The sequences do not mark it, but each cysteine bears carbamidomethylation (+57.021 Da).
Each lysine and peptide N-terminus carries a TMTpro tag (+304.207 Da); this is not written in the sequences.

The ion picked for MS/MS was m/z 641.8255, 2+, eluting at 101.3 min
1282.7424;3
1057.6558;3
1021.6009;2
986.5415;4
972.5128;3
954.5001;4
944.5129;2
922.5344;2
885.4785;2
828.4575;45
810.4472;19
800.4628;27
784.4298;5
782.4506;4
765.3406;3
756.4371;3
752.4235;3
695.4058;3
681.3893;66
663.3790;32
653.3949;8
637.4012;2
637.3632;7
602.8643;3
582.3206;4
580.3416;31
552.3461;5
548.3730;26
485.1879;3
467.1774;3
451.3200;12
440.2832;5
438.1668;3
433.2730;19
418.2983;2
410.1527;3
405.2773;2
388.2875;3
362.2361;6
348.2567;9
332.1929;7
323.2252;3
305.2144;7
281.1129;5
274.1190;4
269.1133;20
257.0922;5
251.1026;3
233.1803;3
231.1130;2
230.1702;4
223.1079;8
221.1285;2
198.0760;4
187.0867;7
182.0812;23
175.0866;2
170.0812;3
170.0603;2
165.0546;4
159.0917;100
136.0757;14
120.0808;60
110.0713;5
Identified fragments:
159.0917: Imm-W
681.3893: b4
120.0808: Imm-F
828.4575: b5
663.3790: b4-H2O
580.3416: b3
800.4628: a5
182.0812: y1
269.1133: y2
810.4472: b5-H2O
433.2730: b2
136.0757: Imm-Y
653.3949: a4
305.2144: whole tag
362.2361: b1
552.3461: a3
274.1190: int. WS
251.1026: y2-H2O
405.2773: a2
Candidate peptides: {"GAFTFWSY": 0.99}
Molecular formula: C58[13C]7H84N10[15N]2O15
Calculated mass: 1281.6355 Da
Precursor error: +0.8 ppm
Bonds covered: 7 of 7
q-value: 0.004
Specificity: one end was not made by the enzyme
Residues the ladder does not order: none

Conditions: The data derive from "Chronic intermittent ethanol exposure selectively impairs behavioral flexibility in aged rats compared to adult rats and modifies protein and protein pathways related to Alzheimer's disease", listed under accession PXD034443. The analysed material came from Rattus norvegicus. Sample details: material: hippocampus; time: aged (70 weeks old at start); tmt mix: ethanol gavage and water gavage rats; fraction: 5. Proteins were digested with trypsin. Instrument used: Q Exactive HF.